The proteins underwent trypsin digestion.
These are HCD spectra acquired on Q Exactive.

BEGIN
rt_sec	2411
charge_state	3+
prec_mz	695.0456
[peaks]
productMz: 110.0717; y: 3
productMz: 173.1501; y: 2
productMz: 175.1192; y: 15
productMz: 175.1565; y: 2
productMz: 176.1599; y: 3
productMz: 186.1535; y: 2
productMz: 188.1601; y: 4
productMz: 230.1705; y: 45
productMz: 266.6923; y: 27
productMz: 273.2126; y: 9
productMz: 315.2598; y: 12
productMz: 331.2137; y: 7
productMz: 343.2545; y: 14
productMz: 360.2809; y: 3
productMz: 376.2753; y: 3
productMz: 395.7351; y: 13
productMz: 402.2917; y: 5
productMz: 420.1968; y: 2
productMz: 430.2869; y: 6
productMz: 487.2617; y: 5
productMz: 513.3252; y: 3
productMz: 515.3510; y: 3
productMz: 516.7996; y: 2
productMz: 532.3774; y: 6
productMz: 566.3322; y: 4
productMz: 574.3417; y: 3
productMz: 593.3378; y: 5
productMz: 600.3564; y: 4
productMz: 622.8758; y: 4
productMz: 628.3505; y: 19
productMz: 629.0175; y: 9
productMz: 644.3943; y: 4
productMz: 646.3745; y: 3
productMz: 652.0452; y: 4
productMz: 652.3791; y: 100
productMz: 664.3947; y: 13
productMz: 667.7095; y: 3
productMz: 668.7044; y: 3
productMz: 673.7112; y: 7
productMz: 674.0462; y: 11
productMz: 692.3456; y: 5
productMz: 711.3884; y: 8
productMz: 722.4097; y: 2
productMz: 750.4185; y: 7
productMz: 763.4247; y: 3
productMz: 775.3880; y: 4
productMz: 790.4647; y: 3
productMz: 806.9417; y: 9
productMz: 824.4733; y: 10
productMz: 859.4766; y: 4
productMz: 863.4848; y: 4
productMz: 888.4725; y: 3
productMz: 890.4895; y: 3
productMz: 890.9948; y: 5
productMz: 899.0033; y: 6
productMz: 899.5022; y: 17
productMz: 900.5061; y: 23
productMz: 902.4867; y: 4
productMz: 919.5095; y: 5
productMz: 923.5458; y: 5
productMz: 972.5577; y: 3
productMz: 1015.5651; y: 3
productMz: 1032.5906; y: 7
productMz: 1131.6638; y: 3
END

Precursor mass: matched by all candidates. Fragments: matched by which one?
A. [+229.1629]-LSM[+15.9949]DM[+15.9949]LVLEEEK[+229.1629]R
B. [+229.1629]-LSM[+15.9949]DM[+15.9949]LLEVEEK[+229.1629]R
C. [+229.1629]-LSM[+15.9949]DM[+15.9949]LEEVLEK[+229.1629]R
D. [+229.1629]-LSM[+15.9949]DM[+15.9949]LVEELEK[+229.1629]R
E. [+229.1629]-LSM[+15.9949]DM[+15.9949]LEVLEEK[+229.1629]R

Pick A, [+229.1629]-LSM[+15.9949]DM[+15.9949]LVLEEEK[+229.1629]R.

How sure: very strong
Annotated peaks:
m/z 175.1192: y1
m/z 532.3774: y2
m/z 266.6923: y2++
m/z 331.2137: y3++
m/z 790.4647: y4
m/z 395.7351: y4++
m/z 919.5095: y5
m/z 1032.5906: y6
m/z 516.7996: y6++
m/z 1131.6638: y7
m/z 566.3322: y7++
m/z 622.8758: y8++
m/z 343.2545: b1
m/z 430.2869: b2
m/z 692.3456: b4
m/z 515.3510: y2-NH3
m/z 644.3943: y3-NH3
m/z 902.4867: y5-NH3
m/z 1015.5651: y6-NH3
m/z 513.3252: b3-CH4SO
m/z 628.3505: b4-CH4SO
m/z 775.3880: b5-CH4SO
m/z 888.4725: b6-CH4SO
m/z 315.2598: a1
m/z 402.2917: a2
m/z 673.7112: parent-CH4SO+++
m/z 230.1705: intact tag
m/z 674.0462: parent-CH4SO+++ isotope